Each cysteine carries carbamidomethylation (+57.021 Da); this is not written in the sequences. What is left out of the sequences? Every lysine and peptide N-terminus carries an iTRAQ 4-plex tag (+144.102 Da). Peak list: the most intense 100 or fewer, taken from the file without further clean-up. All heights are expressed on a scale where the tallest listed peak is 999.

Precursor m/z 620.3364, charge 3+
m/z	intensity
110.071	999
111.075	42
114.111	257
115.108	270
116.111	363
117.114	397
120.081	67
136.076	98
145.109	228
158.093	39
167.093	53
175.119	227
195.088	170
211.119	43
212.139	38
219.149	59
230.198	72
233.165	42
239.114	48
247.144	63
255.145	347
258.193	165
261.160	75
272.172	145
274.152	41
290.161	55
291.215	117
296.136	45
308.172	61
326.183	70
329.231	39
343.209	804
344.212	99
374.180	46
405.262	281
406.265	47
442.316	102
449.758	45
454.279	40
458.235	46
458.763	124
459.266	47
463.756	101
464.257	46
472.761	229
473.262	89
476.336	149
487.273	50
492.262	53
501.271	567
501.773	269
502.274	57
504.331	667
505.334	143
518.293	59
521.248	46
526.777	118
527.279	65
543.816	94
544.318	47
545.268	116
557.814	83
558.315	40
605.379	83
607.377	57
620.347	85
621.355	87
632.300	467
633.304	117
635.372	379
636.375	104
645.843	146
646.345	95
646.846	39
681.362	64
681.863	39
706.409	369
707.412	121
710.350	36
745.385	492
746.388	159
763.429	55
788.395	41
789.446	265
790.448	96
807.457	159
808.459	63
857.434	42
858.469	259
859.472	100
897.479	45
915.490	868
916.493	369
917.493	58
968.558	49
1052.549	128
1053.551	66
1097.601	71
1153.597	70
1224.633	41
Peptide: IFVMATHGLLSSDAPR
Probability correct: 0.99
Could also be: none
Modified residues: only the fixed ones | Molecular formula: C80[13C]3H135N22[15N]O23S | Calculated mass: 1857.9893 Da | Error: -1.0 ppm | Intensity explained: 86% | Bonds covered: 15 of 15 | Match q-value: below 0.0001 | From protein: Phosphoribosyl pyrophosphate synthase-associated protein 2 (Prpsap2, Q8R574) | Position in protein: 293-308 | Measured neutral mass: 1857.987 Da | Order not shown by the fragments: none
Peak annotations:
  175.119 y1 +R
  272.172 y2 +P
  343.209 y3 +A
  458.235 y4 +D
  545.268 y5 +S
  632.300 y6 +S
  745.385 y7 +L
  858.469 y8 +L
  915.490 y9 +G
  1052.549 y10 +H
  526.777 y10(2+)
  1153.597 y11 +T
  1224.633 y12 +A
  258.193 b1 +I
  405.262 b2 +F
  504.331 b3 +V
  635.372 b4 +M
  706.409 b5 +A
  807.457 b6 +T
  472.761 b7(2+) +H
  501.271 b8(2+) +G
  557.814 b9(2+) +L
  158.093 y1-NH3
  255.145 y2-NH3
  326.183 y3-NH3
  897.479 y9-H2O
  789.446 b6-H2O
  463.756 b7-H2O(2+)
  492.262 b8-H2O(2+)
  230.198 a1
  476.336 a3
  607.377 a4
  167.093 HG-CO internal
  195.088 HG internal
  211.119 TH-CO internal
  219.149 FV-CO internal
  239.114 TH internal
  247.144 FV internal
  296.136 THG internal
  308.172 HGL internal
  110.071 immonium H
  120.081 immonium F
  145.109 intact tag
  114.111 tag reporter
  115.108 tag reporter
  116.111 tag reporter
  117.114 tag reporter
  111.075 immonium H 13C
  344.212 y3 13C
  406.265 b2 13C
  464.257 b7-H2O(2+) 13C
  473.262 b7(2+) 13C
  501.773 b8(2+) 13C
  502.274 b8(2+) 13C2
  505.334 b3 13C
  527.279 y10(2+) 13C
  558.315 b9(2+) 13C
  633.304 y6 13C
  636.375 b4 13C
  707.412 b5 13C
  746.388 y7 13C
  790.448 b6-H2O 13C
  808.459 b6 13C
  859.472 y8 13C
  916.493 y9 13C
  917.493 y9 13C2
  1053.551 y10 13C

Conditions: The sample originates from Mus musculus. Sample details: material: sperm; itraq mix: Cmtm4 knockout and wild type. The protein sample was treated with trypsin for digestion. Instrument used: Q Exactive.